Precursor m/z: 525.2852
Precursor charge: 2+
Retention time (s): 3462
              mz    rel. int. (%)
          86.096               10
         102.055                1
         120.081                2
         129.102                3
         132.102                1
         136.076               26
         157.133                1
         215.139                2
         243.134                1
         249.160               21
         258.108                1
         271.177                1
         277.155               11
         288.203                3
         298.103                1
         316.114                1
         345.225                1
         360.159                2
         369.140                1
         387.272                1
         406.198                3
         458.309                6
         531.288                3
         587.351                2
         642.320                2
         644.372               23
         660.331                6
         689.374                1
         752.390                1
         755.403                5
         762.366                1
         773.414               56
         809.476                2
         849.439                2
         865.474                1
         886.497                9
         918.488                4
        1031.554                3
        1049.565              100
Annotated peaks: 132.102 = y1 +L; 288.203 = y2 +R; 387.272 = y3 +V; 458.309 = y4 +A; 587.351 = y5 +E; 644.372 = y6 +G; 773.414 = y7 +E; 886.497 = y8 +L; 277.155 = b2 +YL; 406.198 = b3 +E; 762.366 = b7; 271.177 = y2-NH3; 755.403 = y7-H2O; 249.160 = a2; 1049.565 = prec; 215.139 = int. LE-CO; 243.134 = int. LE; 258.108 = int. GEA; 298.103 = int. EGE-H2O; 316.114 = int. EGE; 86.096 = immonium L/I; 102.055 = immonium E; 136.076 = immonium Y
First choice: YLEGEAVRL
Match probability: 99%
Chemical formula: C47H76N12O15 | Calculated mass: 1048.5553 Da | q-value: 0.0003 | Organism: Homo sapiens

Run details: The sample was sourced from Homo sapiens. Experimental condition: run type: fraction series; strain: SK-N-MC expressing HLA-A*02:01; material: cells; health: Ewing sarcoma; treatment: untreated; extract: HLA class I peptides (bb7.2 immunoprecipitation); fraction: 10. No protease digestion was performed before the peptides were measured. MS used: Orbitrap Fusion.